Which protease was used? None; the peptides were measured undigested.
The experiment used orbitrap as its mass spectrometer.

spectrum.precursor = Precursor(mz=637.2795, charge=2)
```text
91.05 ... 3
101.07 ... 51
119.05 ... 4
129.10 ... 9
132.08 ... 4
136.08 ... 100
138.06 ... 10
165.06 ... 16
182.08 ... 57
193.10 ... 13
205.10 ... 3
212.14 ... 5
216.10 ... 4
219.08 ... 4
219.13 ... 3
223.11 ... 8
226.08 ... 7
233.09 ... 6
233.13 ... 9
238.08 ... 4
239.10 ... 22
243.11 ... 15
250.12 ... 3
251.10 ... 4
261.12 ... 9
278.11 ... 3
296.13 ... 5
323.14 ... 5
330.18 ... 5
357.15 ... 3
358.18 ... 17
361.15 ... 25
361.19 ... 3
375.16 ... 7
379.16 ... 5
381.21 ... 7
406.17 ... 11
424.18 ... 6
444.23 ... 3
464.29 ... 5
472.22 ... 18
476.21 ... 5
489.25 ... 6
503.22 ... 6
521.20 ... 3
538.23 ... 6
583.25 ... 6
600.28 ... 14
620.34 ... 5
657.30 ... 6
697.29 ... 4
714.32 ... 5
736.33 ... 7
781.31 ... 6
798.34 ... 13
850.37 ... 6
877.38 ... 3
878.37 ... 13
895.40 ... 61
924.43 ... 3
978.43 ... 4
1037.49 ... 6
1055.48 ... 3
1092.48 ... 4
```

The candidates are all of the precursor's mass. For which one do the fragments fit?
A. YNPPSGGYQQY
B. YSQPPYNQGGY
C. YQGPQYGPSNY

Best fit: B
Count of matched b and y ions: 5 for A, 14 for B and 4 for C.

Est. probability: 99%
Fragment annotation:
ion	m/z
y1	182.08
y2	239.10
y3	296.13
y4	424.18
y5	538.23
y7	798.34
y8	895.40
b2	251.10
b3	379.16
b4	476.21
b6	736.33
b7	850.37
b8	978.43
b10	1092.48
y3-H2O	278.11
y4-H2O	406.17
y5-NH3	521.20
y7-NH3	781.31
y8-NH3	878.37
b2-H2O	233.09
b3-H2O	361.15
a2	223.11
int. SQ	216.10
int. PY-CO	233.13
int. NQ	243.11
int. PY	261.12
int. NQGG	357.15
int. PPY	358.18
int. PPYN	472.22
int. PPYNQ	600.28
int. PPYNQG	657.30
Imm-Q	101.07
Imm-Y	136.08